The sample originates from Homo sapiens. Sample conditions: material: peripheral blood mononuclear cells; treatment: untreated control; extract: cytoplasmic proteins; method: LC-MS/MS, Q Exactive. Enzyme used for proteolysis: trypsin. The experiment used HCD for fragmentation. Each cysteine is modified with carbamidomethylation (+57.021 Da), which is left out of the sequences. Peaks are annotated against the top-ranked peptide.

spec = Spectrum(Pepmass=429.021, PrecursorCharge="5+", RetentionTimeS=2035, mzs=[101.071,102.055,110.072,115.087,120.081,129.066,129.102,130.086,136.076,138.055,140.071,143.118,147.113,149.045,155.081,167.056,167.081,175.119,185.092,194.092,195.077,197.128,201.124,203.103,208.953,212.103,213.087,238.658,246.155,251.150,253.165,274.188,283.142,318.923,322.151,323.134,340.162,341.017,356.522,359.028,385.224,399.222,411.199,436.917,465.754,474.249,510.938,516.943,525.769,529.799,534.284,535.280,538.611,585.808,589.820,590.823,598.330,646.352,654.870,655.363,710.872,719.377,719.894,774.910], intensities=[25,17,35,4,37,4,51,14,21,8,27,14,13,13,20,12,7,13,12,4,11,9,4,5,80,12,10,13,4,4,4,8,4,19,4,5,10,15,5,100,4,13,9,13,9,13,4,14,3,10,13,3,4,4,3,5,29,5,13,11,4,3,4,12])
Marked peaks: 101.07 a1, 102.06 Imm-E, 110.07 Imm-H, 129.10 y1-18, 130.09 y1-17, 147.11 y1, 212.10 b2-18, 213.09 b2-17, 340.16 b3-18, 399.22 y9(3+), 411.20 b4-18, 436.92 y10(3+), 529.80 y8(2+), 589.82 y9-17(2+), 598.33 y9(2+), 646.35 y10-17(2+), 654.87 y10(2+), 710.87 y11-17(2+), 774.91 y12-17(2+)
Sequence: QTQAM(+15.99)QELHRVELEREK
Conf.: 90%
Formula: C88H149N29O31S; Monoisotopic mass: 2140.0695 Da; Bonds covered: 4 of 16; Neutral mass: 2140.069 Da; Stretches of unproven order: Q1-E7, R10-E16